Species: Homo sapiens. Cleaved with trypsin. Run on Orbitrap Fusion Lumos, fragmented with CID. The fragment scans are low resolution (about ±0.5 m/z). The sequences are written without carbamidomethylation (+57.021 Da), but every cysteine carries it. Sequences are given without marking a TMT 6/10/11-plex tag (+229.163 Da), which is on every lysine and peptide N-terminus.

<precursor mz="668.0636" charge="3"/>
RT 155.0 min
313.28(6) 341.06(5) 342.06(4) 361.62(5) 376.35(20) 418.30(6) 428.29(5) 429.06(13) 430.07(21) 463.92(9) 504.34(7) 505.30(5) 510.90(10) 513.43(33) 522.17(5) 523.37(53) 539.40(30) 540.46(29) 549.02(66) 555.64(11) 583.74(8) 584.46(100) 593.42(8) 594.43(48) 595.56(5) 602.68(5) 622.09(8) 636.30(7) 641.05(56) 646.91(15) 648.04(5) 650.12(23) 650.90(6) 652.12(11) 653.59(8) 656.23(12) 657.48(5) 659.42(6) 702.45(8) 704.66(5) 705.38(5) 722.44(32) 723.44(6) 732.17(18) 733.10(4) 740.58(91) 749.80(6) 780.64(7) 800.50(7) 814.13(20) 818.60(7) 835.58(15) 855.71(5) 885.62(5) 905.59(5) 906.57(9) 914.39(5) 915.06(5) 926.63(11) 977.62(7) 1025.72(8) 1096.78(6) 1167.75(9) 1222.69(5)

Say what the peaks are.
y1 +K	376.35
y2 +M[+15.9949]	523.37
y3 +A	594.43
y4 +Q	722.44
y5 +L	835.58
y5++	418.30
y6 +A	906.57
y7 +A	977.62
b7	855.71
b8 +A	926.63
b8++	463.92
b9 +V	1025.72
b9++	513.43
b10 +A	1096.78
b10++	549.02
b11 +A	1167.75
b11++	584.46
b12++ +L	641.05
b14++ +QA	740.58
b15++ +M[+15.9949]	814.13
y5-NH3	818.60
b6-H2O	780.64
b9-H2O++	504.34
y3 isotope	595.56

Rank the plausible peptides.
IIVEGGGAVAALQAM[+15.9949]K 99%

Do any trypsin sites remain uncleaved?
No site was missed.

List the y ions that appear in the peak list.
y1, y2, y3, y4, y5, y6 and y7.

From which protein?
Armadillo repeat-containing protein 6 (ARMC6, Q6NXE6), residues 407 to 422.

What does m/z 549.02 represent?
m/z 549.02 = b10++; the first 10 residues (IIVEGGGAVA), charge 2+.